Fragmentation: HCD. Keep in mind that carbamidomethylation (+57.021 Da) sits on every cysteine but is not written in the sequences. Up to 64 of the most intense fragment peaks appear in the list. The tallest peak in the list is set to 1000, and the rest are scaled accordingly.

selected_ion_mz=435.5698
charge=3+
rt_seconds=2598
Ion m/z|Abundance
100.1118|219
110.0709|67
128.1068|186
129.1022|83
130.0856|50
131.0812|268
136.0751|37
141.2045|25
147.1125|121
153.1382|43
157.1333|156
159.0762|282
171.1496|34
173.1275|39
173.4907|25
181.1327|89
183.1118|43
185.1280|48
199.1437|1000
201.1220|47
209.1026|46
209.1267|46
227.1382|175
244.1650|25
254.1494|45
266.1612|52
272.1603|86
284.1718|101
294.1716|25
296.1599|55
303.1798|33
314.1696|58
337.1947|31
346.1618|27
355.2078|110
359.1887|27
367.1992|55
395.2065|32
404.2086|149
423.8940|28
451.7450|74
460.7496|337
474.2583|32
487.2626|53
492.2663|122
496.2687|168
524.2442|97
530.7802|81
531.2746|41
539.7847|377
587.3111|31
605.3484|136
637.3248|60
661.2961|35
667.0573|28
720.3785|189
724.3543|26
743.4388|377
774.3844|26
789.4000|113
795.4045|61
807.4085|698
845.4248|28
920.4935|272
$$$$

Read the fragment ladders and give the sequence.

Charge 3+ and m/z 435.5698 put the neutral mass of the precursor at 1303.688 Da.

y ladder from the C-terminus, baseline water + proton = 19.018:
y1 147.1125: +128.0947 = K
y2 284.1718: +137.0593 = H
y3 355.2078: +71.0360 = A
y4 492.2663: +137.0585 = H
y5 605.3484: +113.0821 = L/I
y6 720.3785: +115.0301 = D
y7 807.4085: +87.0300 = S
y8 920.4935: +113.0850 = L/I
From the last y ion to the whole peptide (MH+): 384.20 = residues left unassigned

b series, reading in from the N-terminus, initial value a proton (1.007):
b(n) 227.1382: +226.1309 = residues left unassigned
b(n) 314.1696: +87.0314 = S

Between the cleavages of b 314.1696 and y 920.4935, by the precursor mass: 71.04 = A

What the steps support is [226.1309 Da]SALSDLHAHK; they leave the rest open. Each L may be isoleucine.

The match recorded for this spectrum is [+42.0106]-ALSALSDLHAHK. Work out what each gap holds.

Gap 226.1309 -> [+42.0106]-AL (226.132)
Peptide mass: 1303.688 Da (calculated).

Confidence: 99%
Peak labels:
110.0709 → immonium H
129.1022 → y1-H2O
130.0856 → y1-NH3
131.0812 → internal-SA-CO
147.1125 → y1
157.1333 → internal-AL-CO
159.0762 → internal-SA
173.1275 → internal-LS-CO
183.1118 → internal-LS-H2O
185.1280 → internal-AL
199.1437 → a2
201.1220 → internal-LS
209.1026 → internal-HA
209.1267 → b2-H2O
227.1382 → b2
254.1494 → internal-LSA-H2O
266.1612 → y2-H2O
272.1603 → internal-LSA
284.1718 → y2
296.1599 → b3-H2O
303.1798 → y5++
314.1696 → b3
337.1947 → y3-H2O
346.1618 → internal-HAH
355.2078 → y3
359.1887 → internal-SALS
367.1992 → b4-H2O
395.2065 → y7-H2O++
404.2086 → y7++
451.7450 → y8-H2O++
460.7496 → y8++
474.2583 → y4-H2O
487.2626 → y9-H2O++
492.2663 → y4
496.2687 → y9++
530.7802 → y10-H2O++
531.2746 → y10-NH3++
539.7847 → y10++
605.3484 → y5
720.3785 → y6
789.4000 → y7-H2O
807.4085 → y7
920.4935 → y8